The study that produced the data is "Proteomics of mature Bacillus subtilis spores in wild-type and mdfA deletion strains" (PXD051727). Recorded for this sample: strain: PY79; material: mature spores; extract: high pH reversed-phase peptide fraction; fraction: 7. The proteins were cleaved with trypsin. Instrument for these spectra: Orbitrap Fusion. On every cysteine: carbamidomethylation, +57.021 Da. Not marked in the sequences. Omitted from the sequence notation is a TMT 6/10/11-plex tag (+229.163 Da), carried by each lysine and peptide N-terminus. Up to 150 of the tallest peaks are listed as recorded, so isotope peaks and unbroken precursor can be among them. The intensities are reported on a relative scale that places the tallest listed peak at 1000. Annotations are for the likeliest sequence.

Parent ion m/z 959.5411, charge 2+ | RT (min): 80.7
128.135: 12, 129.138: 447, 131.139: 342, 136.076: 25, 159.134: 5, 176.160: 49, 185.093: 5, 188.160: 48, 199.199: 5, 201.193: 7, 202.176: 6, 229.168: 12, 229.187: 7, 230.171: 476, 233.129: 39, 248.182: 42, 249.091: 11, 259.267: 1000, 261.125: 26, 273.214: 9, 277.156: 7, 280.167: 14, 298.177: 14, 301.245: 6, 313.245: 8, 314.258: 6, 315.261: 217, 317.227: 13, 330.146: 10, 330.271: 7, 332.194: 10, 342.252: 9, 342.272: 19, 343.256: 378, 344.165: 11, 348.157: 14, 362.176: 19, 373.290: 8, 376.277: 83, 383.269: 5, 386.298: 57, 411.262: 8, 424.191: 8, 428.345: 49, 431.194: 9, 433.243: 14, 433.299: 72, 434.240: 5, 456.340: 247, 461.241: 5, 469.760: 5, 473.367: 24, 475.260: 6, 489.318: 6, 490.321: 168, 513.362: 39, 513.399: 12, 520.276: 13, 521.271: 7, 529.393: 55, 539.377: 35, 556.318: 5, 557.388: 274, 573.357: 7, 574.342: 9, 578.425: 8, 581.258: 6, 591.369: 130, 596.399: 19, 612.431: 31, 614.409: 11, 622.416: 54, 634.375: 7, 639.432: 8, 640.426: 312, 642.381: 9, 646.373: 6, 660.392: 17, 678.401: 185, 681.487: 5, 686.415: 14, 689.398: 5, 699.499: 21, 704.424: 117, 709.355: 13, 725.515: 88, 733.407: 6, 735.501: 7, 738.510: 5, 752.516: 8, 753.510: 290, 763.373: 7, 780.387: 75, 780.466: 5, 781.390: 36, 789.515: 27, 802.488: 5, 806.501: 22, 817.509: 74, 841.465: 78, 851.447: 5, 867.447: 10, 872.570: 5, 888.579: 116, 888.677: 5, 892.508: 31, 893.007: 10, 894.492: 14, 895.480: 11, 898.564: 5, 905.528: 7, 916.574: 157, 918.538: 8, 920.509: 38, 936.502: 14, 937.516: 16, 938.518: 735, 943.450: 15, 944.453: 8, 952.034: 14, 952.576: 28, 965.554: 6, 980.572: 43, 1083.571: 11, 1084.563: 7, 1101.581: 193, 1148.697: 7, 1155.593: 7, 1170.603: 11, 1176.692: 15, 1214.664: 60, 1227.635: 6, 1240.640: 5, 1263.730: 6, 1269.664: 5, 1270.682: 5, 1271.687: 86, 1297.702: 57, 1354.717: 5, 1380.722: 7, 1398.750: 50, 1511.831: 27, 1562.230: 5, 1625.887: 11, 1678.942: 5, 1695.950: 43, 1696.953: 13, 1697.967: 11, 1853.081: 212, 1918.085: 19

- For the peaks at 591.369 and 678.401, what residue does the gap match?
  The observed gap, 87.032, agrees with the residue mass of serine (S), 87.032.

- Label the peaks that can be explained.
  938.518: y7
230.171: tag ion
129.138: tag reporter
343.256: b1
131.139: tag reporter
640.426: b4-CH4SO
753.510: b5-CH4SO
557.388: b3
456.340: b2
315.261: a1
1101.581: y8
678.401: y5
490.321: y3
916.574: b6-CH4SO
591.369: y4
704.424: b4
376.277: y1
841.465: y6
817.509: b5
433.299: y2
1214.664: y9
1297.702: y10-CH4SO
529.393: a3
1398.750: y11-CH4SO
428.345: a2
980.572: b6
233.129: int(YP-CO)
920.509: y7-H2O
539.377: b3-H2O
952.576: a6
1511.831: y12-CH4SO
789.515: a5
261.125: int(YP)
136.076: immonium Y
362.176: int(LTM(+15.99))
1918.085: precursor
660.392: y5-H2O
1176.692: b8-CH4SO
686.415: b4-H2O
348.157: int(PYS)
128.135: tag reporter
1083.571: y8-H2O
249.091: int(TM(+15.99))
344.165: int(LTM(+15.99)-H2O)
330.146: int(PYS-H2O)
574.342: y4-NH3
424.191: int(M(+15.99)LY)
277.156: int(LY)
573.357: y4-H2O
475.260: int(LTM(+15.99)L)
1263.730: b9-CH4SO
469.760: y7^2

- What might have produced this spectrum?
  LLTM(+15.99)LYPYSTGGK
Probability: 0.99